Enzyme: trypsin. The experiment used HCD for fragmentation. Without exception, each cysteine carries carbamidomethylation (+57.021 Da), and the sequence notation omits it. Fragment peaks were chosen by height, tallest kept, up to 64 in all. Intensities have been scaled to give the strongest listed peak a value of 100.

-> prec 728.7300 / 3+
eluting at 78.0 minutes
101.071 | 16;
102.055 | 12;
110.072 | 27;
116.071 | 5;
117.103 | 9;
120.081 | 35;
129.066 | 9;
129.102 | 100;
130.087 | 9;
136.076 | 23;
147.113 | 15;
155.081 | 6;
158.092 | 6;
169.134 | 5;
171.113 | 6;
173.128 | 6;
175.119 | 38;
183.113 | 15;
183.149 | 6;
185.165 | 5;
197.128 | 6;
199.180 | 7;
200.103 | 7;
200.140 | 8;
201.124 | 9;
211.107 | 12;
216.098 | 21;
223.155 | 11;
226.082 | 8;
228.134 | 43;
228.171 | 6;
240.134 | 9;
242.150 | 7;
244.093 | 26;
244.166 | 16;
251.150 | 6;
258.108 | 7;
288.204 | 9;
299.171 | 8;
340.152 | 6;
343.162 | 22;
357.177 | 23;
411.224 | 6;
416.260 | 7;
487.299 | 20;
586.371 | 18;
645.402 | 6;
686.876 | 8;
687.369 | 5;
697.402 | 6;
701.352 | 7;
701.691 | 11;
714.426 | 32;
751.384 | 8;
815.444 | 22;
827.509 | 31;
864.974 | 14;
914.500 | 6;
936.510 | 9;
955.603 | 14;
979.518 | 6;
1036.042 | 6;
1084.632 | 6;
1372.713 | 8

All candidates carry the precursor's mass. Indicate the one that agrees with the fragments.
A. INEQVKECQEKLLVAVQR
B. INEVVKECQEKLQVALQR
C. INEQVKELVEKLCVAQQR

INEVVKECQEKLQVALQR, choice B.

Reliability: secure, 99%
Ion assignments: 228.134 b2 | 175.119 y1 | 714.426 y6 | 827.509 y7 | 357.177 b3 | 343.162 int NEV | 815.444 y13++ | 487.299 y4 | 586.371 y5 | 101.071 immonium Q | 864.974 y14++ | 955.603 y8 | 102.055 immonium E | 211.107 b2-NH3 | 200.140 a2 | 686.876 y11++ | 751.384 y12++ | 299.171 int QVA | 1372.713 y11 | 416.260 y3 | 1084.632 y9 | 914.500 y15++ | 158.092 y1-NH3 | 340.152 b3-NH3 | 697.402 y6-NH3 | 1036.042 y17++